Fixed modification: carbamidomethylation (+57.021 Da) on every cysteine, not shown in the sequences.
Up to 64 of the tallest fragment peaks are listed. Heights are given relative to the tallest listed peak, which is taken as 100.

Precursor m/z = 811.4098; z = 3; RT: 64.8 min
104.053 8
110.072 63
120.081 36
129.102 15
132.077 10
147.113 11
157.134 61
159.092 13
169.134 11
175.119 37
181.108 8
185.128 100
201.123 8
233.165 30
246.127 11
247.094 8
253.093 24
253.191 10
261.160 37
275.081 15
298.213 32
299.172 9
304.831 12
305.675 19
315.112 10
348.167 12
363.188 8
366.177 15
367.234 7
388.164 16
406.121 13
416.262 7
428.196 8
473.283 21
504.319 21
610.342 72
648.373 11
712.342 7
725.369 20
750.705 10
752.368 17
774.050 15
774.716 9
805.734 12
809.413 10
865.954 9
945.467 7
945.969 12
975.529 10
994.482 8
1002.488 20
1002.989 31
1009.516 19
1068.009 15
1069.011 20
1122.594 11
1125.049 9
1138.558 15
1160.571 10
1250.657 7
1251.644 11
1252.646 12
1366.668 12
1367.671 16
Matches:
#1 LALMNCLLHDIEGNLDHGGAIR [near certain, 99%]
Modifications: only the fixed ones
Calculated mass: 2431.2100 Da
Backbone bonds with an ion: 14 of 21
Source protein: Type I restriction enzyme EcoKI methylase subunit (hsdM, P08957)
Location: 224-245
Neutral mass: 2431.208 Da
Stretches of unproven order: L1-A2, C6-L8, G13-L15, G19-I21
Interpreted peaks:
104.053	M immonium
110.072	H immonium
157.134	a(2)
175.119	y(1)
185.128	b(2)
253.093	int HD
275.081	int NC
298.213	b(3)
299.172	int GGAI
305.675	y(6)^2+
363.188	y(7)^2+
366.177	int LHD
388.164	int NCL
406.121	int MNC
416.262	y(4)
473.283	y(5)
610.342	y(6)
712.342	y(19)^3+
725.369	y(7)
752.368	y(14)^2+
805.734	p-NH3^3+
945.467	y(17)^2+
945.969	y(17)^2+ M+1
1002.488	y(18)^2+
1002.989	y(18)^2+ M+1
1009.516	y(10)
1068.009	y(19)^2+
1138.558	y(11)
1251.644	y(12)
1252.646	y(12) M+1
1366.668	y(13)
1367.671	y(13) M+1

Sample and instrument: Species sampled: Escherichia coli. Sample conditions: strain: K-12 BW25113; material: cell lysate (soluble high molecular weight proteome); treatment: crosslinked with disuccinimidyl suberate; extract: SEC fractions pooled, SCX and hSAX fractionation; fraction: SCX 18, hSAX 10. Proteins were proteolysed with trypsin. The instrument in this experiment was Q Exactive.